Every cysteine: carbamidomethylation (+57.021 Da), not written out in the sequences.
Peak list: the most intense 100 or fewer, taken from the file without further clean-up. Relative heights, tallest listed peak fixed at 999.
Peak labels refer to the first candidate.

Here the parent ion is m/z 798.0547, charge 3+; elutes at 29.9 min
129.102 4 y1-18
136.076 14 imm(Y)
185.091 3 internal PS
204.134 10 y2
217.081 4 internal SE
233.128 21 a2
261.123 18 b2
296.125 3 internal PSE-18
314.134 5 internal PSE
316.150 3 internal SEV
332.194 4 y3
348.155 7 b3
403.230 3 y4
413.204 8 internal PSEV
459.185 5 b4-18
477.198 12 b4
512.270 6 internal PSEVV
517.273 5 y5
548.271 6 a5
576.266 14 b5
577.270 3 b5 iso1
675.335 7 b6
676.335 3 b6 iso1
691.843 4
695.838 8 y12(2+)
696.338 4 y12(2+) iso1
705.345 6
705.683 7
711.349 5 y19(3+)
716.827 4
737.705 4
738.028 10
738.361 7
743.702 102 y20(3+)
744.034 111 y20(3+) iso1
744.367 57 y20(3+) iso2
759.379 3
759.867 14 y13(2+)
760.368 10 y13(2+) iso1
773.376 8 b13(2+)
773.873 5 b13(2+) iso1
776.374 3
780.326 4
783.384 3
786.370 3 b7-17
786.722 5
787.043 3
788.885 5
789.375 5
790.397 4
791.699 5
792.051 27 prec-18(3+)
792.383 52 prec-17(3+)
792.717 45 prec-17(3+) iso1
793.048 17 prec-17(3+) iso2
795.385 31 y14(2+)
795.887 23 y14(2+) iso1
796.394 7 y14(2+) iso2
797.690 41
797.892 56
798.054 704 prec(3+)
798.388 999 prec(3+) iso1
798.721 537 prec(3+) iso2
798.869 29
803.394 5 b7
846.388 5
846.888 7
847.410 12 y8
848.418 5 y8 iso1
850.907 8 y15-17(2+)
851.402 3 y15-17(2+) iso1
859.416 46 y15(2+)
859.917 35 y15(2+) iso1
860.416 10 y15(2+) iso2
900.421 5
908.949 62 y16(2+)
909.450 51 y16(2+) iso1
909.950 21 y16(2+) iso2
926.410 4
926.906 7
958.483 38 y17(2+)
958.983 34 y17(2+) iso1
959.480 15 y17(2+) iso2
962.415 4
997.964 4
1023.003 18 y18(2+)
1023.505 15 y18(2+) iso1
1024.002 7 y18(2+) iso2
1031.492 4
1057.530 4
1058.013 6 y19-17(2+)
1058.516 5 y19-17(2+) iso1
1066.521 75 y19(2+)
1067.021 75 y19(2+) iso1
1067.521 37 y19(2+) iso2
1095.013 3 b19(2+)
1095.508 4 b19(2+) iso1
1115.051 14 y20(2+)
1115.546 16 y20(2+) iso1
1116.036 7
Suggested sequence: YPSEVVQAQCRNLGCINAQGK, very high
Modifications: only the fixed ones; Molecular formula: C99H162N32O33S2; Error: -0.0 ppm; Explained intensity: 93%

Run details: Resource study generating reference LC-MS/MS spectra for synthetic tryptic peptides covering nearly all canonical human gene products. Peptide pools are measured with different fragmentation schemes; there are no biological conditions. Recorded for this sample: run type: standard. Fragmentation mode: HCD. These are synthetic peptides, not a digest.